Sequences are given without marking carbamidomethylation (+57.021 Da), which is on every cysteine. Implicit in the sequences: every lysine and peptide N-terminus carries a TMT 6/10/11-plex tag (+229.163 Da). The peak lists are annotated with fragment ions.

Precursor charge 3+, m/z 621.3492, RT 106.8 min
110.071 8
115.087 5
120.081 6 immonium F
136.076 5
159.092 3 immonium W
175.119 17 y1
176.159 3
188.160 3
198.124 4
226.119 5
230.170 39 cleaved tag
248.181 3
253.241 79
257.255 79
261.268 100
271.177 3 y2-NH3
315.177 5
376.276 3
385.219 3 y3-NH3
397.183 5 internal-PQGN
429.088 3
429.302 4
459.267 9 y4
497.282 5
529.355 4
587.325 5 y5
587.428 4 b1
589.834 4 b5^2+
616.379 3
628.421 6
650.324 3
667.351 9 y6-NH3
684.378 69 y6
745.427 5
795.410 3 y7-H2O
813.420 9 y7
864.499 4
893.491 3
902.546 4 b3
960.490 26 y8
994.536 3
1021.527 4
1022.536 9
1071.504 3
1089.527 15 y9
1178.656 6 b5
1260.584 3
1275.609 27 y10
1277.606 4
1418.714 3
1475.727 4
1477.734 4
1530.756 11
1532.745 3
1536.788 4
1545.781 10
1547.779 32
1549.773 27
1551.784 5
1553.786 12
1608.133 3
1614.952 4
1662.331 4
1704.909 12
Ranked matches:
1) KWEFEPQGNIR: high, 99%
Modified residues: only the fixed ones
Calculated mass: 1861.0252 Da
Bonds covered: 8 of 10
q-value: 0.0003
Source protein: H(+)-transporting two-sector ATPase (MGAL_10B024598, A0A8B6EUI4)
Protein positions: 138-148
Residues whose order the peaks leave open: G8-I10

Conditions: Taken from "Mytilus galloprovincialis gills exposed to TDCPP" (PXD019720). Species sampled: Mytilus galloprovincialis. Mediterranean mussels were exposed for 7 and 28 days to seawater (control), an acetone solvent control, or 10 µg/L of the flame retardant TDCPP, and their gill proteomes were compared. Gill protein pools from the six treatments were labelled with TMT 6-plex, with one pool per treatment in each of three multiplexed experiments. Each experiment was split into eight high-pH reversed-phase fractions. Conditions of this sample: run type: fraction series; material: gills; mixed conditions: control, solvent control (acetone) and TDCPP 10 µg/L at 7 and 28 days; extract: high pH reversed-phase peptide fraction; fraction: fraction 6. Digestion of the proteins employed trypsin. The instrument used was LTQ Orbitrap Elite.